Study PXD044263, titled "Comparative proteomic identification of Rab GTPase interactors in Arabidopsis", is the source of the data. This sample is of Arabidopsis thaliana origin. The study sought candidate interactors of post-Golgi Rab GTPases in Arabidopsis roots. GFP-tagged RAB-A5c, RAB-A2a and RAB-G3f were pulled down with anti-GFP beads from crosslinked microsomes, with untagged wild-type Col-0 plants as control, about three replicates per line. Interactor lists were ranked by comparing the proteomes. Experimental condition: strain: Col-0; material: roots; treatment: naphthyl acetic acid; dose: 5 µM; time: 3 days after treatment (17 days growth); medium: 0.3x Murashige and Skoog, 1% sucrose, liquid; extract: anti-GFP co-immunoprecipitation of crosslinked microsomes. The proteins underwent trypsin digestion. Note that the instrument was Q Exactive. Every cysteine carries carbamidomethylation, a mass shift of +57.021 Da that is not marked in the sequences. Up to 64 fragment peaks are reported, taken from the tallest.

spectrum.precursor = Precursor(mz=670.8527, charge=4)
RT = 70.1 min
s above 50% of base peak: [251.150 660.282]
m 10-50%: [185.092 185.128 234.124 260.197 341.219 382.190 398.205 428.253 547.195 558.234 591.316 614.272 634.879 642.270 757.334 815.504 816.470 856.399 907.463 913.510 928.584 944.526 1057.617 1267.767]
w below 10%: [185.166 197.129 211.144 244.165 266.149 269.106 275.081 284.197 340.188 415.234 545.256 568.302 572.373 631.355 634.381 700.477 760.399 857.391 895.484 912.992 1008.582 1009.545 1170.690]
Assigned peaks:
260.197: y2
572.373: y5
700.477: y6
815.504: y7
928.584: y8
1057.617: y9
1170.690: y10
1267.767: y11
634.381: y11^2
912.992: y16^2
251.150: b2
382.190: b3
545.256: b4
660.282: b5
757.334: b6
856.399: b7
642.270: b5-H2O
185.092: internal-PS
197.129: internal-PV
211.144: internal-PL
269.106: internal-HM
275.081: internal-NC
340.188: internal-PLE
398.205: internal-PSVN
428.253: internal-LDKA
547.195: internal-HMYD
558.234: internal-PSVNC
634.879: y11^2 13C
Call: LHMYDPVPSVNCPLELDKAQIIK
Confidence: 99%
Also possible: none in contention
Chemical formula: C120H194N30O35S2; Error: +2.0 ppm; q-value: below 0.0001; Precursor neutral mass: 2679.382 Da; Residues the ladder does not order: L1-H2, P8-C12, A19-I21, I22-K23